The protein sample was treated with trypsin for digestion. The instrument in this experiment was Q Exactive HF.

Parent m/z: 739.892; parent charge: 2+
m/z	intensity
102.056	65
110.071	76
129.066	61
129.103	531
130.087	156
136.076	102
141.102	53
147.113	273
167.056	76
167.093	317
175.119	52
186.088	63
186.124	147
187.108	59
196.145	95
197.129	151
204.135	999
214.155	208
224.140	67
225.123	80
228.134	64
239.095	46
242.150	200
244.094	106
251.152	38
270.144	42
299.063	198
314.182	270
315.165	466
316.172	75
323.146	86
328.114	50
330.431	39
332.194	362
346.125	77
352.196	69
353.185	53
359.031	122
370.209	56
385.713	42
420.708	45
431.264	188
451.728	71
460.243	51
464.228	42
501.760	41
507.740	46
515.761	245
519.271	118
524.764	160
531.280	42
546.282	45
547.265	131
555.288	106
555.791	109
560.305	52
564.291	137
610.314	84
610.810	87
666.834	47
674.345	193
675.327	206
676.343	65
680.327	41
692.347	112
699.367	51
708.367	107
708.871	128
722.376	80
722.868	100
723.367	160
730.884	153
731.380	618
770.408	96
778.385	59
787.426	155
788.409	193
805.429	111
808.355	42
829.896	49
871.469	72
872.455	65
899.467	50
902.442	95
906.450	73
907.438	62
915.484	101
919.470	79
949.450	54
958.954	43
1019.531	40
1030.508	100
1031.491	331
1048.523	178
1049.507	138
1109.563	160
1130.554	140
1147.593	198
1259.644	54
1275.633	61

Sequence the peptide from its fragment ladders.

The precursor at m/z 739.892, charge 2+, has a neutral mass of 1477.769 Da.

y fragments, read from the C-terminus, starting with one water and one proton (19.018):
y1 147.113: +128.095 = K
y2 204.135: +57.022 = G
y3 332.194: +128.059 = Q
y4 431.264: +99.070 = V
y5 560.305: +129.041 = E
y6 674.345: +114.040 = N
y7 787.426: +113.081 = L/I
y8 915.484: +128.058 = Q
y9 1109.563: +194.079 = H(+57.02)
Between the last y ion and the whole peptide (MH+): 369.21 = an open gap

b ions read from the N-terminal end; the starting point is a proton (1.007):
b2 242.150: +241.143 = maybe L/I + Q; order not shown
b3 370.209: +128.059 = Q
b4 564.291: +194.082 = H(+57.02)
b5 692.347: +128.056 = Q
b6 805.429: +113.082 = L/I
b7 919.470: +114.041 = N
b8 1048.523: +129.053 = E
b9 1147.593: +99.070 = V
b10 1275.633: +128.040 = Q
Taking water and the last b ion from MH+ leaves 185.13 = maybe G + K; order not shown

That gives [241.143 Da]QH(+57.02)QLNEVQGK; these steps do not settle the rest. Read L as L or I.

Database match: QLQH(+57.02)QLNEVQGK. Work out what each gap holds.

QL accounts for the 241.143 gap (calc. 241.143).
Its calculated mass is 1477.764 Da, and the precursor gives 1477.769.

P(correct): 90%
Fragment matches:
y2+	204.135
prec-NH3++	731.380
y1-H2O+	129.103
y3-NH3+	315.165
y3+	332.194
b8-NH3+	1031.491
y1+	147.113
y3-H2O+	314.182
b8-H2O++	515.761
a2+	214.155
b5-NH3+	675.327
b2+	242.150
b9+	1147.593
b6-NH3+	788.409
y6+	674.345
y4+	431.264
b8+	1048.523
b8++	524.764
y9+	1109.563
y1-NH3+	130.087
y7+	787.426
prec-H2O++	730.884
y2-H2O+	186.124
b9-NH3+	1130.554
b4+	564.291
b4-NH3+	547.265
b5+	692.347
b6+	805.429
y9++ isotope	555.791
int NE	244.094
y9++	555.288
y8+	915.484
b8-H2O+	1030.508
y7-NH3+	770.408
b7-NH3+	902.442
y10-NH3++	610.810
int QH(+57.02)	323.146
y10-H2O++	610.314
b2-NH3+	225.123
b7+	919.470
H immonium	110.071
b7-NH3++	451.728
b3-H2O+	352.196
b2-H2O+	224.140
E immonium	102.056
int LN	228.134
int QG	186.088
b10+	1275.633
y2-NH3+	187.108
b3+	370.209
b3-NH3+	353.185
y5+	560.305
b7++	460.243
b11++	666.834
b4-H2O+	546.282
y7-NH3++	385.713